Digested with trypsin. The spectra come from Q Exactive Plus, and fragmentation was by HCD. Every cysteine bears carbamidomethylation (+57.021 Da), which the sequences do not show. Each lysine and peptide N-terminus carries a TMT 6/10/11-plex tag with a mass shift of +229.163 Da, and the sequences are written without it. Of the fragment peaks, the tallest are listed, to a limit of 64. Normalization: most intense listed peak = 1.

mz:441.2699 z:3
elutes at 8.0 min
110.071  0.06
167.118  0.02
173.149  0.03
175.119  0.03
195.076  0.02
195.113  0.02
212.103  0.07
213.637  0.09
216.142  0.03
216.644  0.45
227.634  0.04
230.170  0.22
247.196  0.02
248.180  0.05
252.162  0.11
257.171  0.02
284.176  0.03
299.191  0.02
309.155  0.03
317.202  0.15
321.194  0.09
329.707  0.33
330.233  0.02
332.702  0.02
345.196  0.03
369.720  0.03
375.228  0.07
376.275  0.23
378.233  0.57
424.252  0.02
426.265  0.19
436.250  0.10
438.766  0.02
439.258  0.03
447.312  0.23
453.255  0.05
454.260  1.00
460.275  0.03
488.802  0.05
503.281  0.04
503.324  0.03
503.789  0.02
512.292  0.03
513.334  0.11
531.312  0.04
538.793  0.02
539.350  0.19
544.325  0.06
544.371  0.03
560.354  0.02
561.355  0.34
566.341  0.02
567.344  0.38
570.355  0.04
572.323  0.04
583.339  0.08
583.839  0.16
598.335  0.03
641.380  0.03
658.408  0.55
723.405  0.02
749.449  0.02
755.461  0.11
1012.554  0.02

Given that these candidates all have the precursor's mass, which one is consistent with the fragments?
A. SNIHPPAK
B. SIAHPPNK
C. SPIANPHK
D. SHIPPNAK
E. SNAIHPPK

D (SHIPPNAK).

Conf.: 99%
Peak identities: 454.260 = b2, 378.233 = y5²⁺, 658.408 = y4, 567.344 = b3, 561.355 = y3, 329.707 = y4²⁺, 376.275 = y1, 447.312 = y2, 230.170 = tag ion, 539.350 = a3, 426.265 = a2, 317.202 = b1, 755.461 = y5, 436.250 = b2-H2O, 321.194 = y4-NH3²⁺, 212.103 = internal-PN, 110.071 = immonium H, 544.325 = y3-NH3, 227.634 = b2²⁺, 641.380 = y4-NH3, 369.720 = y5-NH3²⁺, 309.155 = internal-PPN, 284.176 = b3²⁺, 332.702 = b4²⁺, 167.118 = internal-PP-CO, 195.113 = internal-PP